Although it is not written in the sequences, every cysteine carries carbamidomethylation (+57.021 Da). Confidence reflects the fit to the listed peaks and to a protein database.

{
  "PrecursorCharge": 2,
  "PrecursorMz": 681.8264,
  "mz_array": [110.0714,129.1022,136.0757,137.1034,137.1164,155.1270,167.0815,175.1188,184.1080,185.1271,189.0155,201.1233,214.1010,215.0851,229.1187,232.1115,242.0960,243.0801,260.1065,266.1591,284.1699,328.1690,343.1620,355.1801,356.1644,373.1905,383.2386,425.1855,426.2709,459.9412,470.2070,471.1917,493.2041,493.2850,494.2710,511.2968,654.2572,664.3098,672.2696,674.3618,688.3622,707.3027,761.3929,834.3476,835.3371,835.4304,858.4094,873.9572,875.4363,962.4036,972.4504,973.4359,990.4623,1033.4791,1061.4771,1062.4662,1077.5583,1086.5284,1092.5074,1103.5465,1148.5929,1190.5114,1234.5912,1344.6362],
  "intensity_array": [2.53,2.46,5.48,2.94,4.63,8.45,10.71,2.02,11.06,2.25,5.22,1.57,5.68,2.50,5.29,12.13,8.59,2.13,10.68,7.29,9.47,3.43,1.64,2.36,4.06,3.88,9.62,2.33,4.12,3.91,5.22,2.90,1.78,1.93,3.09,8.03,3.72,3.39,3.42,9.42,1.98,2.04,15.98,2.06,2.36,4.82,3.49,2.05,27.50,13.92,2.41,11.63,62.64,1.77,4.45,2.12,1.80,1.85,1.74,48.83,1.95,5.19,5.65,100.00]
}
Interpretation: QMIDNSYQVEK[Label:13C(6)15N(2)] (near certain)
Calculated mass: 1361.6377 Da | Precursor error: +0.4 ppm | Bond coverage: 10 of 10 | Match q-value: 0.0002 | Stretches of unproven order: none
Ion assignments:
m/z 990.4623: y8
m/z 1103.5465: y9
m/z 875.4363: y7
m/z 761.3929: y6
m/z 962.4036: b8-H2O
m/z 232.1115: a2
m/z 973.4359: y8-NH3
m/z 260.1065: b2
m/z 383.2386: y3
m/z 284.1699: y2
m/z 674.3618: y5
m/z 242.0960: b2-H2O
m/z 155.1270: y1
m/z 511.2968: y4
m/z 266.1591: y2-H2O
m/z 1234.5912: y10
m/z 136.0757: imm Y
m/z 229.1187: int(ID)
m/z 470.2070: b4-H2O
m/z 1190.5114: b10-H2O
m/z 137.1164: y1-H2O
m/z 1061.4771: b9-H2O
m/z 356.1644: b3-NH3
m/z 373.1905: b3
m/z 858.4094: y7-NH3
m/z 672.2696: b6-NH3
m/z 494.2710: y4-NH3
m/z 471.1917: b4-NH3
m/z 972.4504: y8-H2O
m/z 835.3371: b7-NH3
m/z 355.1801: b3-H2O
m/z 243.0801: b2-NH3
m/z 1062.4662: b9-NH3
m/z 834.3476: b7-H2O
m/z 493.2850: y4-H2O
m/z 1086.5284: y9-NH3
m/z 493.2041: int(NSYQ)
m/z 343.1620: int(IDN)
m/z 201.1233: int(ID-CO)

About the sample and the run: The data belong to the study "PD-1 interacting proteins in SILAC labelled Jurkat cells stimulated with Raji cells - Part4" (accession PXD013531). The sample comes from Homo sapiens. Recorded for this sample: strain: Jurkat T cells with heavy-labelled Raji B cells; material: PD-1-OST affinity-purified complexes from cell lysate; extract: Strep-Tactin affinity purification. Enzymatic digestion was performed using trypsin. The measurements were made on Orbitrap Fusion Lumos. The software merged each recognised isotope cluster into one peak at charge 1.